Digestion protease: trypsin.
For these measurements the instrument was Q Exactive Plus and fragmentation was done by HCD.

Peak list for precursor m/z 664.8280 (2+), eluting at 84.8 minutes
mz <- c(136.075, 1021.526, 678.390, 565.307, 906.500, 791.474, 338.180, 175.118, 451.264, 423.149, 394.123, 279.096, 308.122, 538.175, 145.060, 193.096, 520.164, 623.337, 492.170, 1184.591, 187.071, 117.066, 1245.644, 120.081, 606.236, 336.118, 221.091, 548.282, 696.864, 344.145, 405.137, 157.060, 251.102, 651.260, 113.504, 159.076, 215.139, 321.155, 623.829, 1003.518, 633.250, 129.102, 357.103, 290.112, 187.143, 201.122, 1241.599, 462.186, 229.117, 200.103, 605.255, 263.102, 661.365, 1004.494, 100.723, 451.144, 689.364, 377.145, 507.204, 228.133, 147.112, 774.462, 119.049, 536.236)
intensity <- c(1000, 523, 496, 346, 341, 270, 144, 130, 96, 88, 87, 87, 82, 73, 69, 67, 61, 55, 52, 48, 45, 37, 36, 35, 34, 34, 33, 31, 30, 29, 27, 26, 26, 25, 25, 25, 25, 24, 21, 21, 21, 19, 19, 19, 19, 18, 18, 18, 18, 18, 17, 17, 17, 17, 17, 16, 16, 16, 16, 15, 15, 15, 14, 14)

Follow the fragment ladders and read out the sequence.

Neutral mass 1327.641 Da (precursor m/z 664.8280, 2+).

y series (read from the C-terminus; start 19.018, water plus a proton):
y1 175.118: +156.100 = R
y2 338.180: +163.062 = Y
y3 451.264: +113.084 = L/I
y4 565.307: +114.043 = N
y5 678.390: +113.083 = L/I
y6 791.474: +113.084 = L/I
y7 906.500: +115.026 = D
y8 1021.526: +115.026 = D
y9 1184.591: +163.065 = Y
From the last y ion to the intact peptide (MH+): 144.06 = tentatively G + S, order unknown

Beginning at a proton (1.007), read the b ions from the N-terminus:
b2 145.060: +144.053 = tentatively G + S, order unknown
b3 308.122: +163.062 = Y
b4 423.149: +115.027 = D
b5 538.175: +115.026 = D
b6 651.260: +113.085 = L/I

These steps get as far as [144.053 Da]YDDLLNLYR, leaving the gaps open. I and L are not distinguished.

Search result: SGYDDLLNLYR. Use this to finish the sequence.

- SG: calculated 144.053, observed 144.053
Peptide mass: 1327.641 Da (calculated).

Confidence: 0.99
Labelled peaks:
mz,ion
117.066,a2
136.075,immonium Y
145.060,b2
175.118,y1
193.096,internal-GY-CO
201.122,internal-DL-CO
221.091,internal-GY
228.133,internal-LN
229.117,internal-DL
251.102,internal-YD-CO
279.096,internal-YD
290.112,b3-H2O
308.122,b3
321.155,y2-NH3
336.118,internal-GYD
338.180,y2
344.145,internal-DDL
394.123,internal-YDD
405.137,b4-H2O
423.149,b4
451.144,internal-GYDD
451.264,y3
507.204,internal-YDDL
520.164,b5-H2O
538.175,b5
548.282,y4-NH3
565.307,y4
633.250,b6-H2O
651.260,b6
661.365,y5-NH3
678.390,y5
791.474,y6
906.500,y7
1003.518,y8-H2O
1004.494,y8-NH3
1021.526,y8
1184.591,y9